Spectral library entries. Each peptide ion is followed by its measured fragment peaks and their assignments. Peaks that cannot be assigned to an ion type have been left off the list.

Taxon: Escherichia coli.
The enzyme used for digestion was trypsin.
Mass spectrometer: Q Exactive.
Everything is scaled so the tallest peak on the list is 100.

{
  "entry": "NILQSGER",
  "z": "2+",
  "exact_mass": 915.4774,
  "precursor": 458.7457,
  "masses": [84.045,86.097,87.056,101.071,158.092,175.119,200.139,211.108,228.134,242.149,341.220,361.184,431.187,448.215,558.262,559.245,576.274,689.357],
  "heights": [3,84,4,4,2,11,100,3,30,3,4,3,3,15,3,3,18,43],
  "assignment": ["imm. E-H2O","imm. L/I","a1","imm. Q","y1-NH3","y1","a2","b2-NH3","b2","int LQ","b3","y3","y4-NH3","y4","y5-H2O","y5-NH3","y5","y6"]
}
Reliability: near certain, 99%

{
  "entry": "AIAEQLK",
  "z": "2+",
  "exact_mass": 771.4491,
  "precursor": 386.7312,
  "masses": [84.045,84.081,86.097,101.071,129.102,130.086,147.113,157.133,173.092,185.128,201.087,242.150,258.109,260.198,329.145,370.246,371.229,442.228,517.300,588.335],
  "heights": [3,3,100,14,5,2,5,86,2,12,4,2,1,6,14,2,4,1,2,17],
  "assignment": ["imm. E-H2O","imm. K-NH3","imm. L/I","imm. Q","y1-H2O","y1-NH3","y1","a2","int AE-CO","b2","int AE","int QL","int EQ","y2","int AEQ","y3-H2O","y3-NH3","int IAEQ","y4","y5"]
}
Reliability: very likely, 95%

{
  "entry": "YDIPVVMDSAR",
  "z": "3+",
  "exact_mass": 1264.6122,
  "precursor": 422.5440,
  "masses": [104.053,136.076,158.092,169.133,175.119,197.128,279.097,296.197,316.161,333.187,392.180,448.214,489.234,579.257,678.321],
  "heights": [100,51,10,51,53,42,24,7,10,73,21,78,19,73,11],
  "assignment": ["imm. M","imm. Y","y1-NH3","int PV-CO","y1","int PV","b2","int PVV","y3-NH3","y3","b3","y4","b4","y5","y6"]
}
Reliability: near certain, 99%

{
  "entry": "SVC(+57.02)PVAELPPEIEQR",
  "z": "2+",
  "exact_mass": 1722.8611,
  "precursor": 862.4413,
  "masses": [133.043,159.113,169.134,175.119,187.108,197.128,268.165,303.177,347.138,357.158,397.208,428.195,432.218,510.292,543.257,545.307,596.285,725.321,743.338,771.396,851.430,868.450,981.544,1110.583,1181.618,1377.733],
  "heights": [58,13,16,7,7,10,9,7,16,17,17,7,2,8,3,2,2,3,3,7,2,100,15,14,22,25],
  "assignment": ["imm. C(cam)","a2","int PV-CO","y1","b2","int PV","int PVA","y2","b3","int VC(+57.02)P","int PVAE","int C(+57.02)PVA","y3","int PVAEL","b5","y4","b6-H2O","b7-H2O","b7","y6","y7-NH3","y7","y8","y9","y10","y12"]
}
Reliability: near certain, 99%